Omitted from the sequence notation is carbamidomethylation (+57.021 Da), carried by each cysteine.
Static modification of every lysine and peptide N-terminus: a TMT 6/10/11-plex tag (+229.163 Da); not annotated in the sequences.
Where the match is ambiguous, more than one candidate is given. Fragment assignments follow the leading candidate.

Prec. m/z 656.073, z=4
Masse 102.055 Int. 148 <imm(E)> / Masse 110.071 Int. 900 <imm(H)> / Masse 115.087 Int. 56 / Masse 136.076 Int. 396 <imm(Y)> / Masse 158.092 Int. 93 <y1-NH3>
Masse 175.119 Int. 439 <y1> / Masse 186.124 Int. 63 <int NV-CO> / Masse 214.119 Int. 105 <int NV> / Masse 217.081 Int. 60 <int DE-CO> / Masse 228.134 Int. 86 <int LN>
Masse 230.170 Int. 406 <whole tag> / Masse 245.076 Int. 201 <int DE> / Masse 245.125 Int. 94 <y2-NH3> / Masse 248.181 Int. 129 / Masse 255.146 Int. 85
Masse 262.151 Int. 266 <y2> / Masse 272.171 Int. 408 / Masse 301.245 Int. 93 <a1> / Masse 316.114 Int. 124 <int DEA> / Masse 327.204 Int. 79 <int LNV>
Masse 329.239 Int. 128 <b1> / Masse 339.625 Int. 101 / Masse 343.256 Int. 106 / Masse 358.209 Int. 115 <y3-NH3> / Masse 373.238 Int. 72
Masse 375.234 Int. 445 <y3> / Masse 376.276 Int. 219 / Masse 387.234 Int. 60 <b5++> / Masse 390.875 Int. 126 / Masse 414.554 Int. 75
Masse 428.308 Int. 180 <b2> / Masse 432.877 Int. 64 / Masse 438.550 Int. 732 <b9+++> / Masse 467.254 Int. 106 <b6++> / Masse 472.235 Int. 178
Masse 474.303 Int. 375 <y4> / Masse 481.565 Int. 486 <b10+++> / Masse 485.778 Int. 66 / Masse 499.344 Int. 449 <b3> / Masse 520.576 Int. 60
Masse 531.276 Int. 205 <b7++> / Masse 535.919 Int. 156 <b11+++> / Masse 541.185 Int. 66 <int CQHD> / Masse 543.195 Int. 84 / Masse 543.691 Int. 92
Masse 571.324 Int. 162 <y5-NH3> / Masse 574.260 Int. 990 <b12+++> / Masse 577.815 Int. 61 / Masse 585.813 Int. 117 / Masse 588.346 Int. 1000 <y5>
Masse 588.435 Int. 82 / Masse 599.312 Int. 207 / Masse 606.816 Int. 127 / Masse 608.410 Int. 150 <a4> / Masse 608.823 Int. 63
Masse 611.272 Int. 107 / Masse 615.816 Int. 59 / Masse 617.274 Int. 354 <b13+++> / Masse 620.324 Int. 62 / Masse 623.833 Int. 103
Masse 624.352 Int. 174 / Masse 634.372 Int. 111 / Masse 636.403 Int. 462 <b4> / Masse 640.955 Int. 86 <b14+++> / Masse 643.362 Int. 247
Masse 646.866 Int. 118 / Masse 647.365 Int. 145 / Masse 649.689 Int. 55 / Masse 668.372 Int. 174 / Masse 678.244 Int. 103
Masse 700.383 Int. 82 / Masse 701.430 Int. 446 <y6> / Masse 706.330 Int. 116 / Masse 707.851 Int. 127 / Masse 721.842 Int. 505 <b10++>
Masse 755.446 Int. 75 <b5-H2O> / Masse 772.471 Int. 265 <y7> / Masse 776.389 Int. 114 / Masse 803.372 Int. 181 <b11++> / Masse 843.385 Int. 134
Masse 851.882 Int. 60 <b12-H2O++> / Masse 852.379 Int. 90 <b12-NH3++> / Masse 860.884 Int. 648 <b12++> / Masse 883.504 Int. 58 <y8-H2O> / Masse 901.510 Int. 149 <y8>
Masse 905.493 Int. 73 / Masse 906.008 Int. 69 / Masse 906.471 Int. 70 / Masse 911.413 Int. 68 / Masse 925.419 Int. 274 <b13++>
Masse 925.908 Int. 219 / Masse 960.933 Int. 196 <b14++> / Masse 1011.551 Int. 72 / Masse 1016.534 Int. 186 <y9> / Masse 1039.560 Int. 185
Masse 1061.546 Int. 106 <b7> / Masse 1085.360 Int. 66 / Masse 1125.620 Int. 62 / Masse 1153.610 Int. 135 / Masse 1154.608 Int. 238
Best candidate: VVAHHCQHDEYDEALNVLSR (prob. 99%)
Calculated monoisotopic mass: 2620.2655 Da
Explained intensity: 70%
Organism: Gallus gallus
Neutral mass: 2620.263 Da
Stretches of unproven order: H8-D9

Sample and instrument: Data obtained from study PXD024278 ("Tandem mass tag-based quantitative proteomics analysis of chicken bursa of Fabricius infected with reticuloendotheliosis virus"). The sample was taken from Gallus gallus. Recorded for this sample: strain: specific-pathogen-free chicken; material: bursa of Fabricius; fraction: 5. The sample was digested using trypsin. For these measurements the instrument was Q Exactive Plus and fragmentation was done by HCD.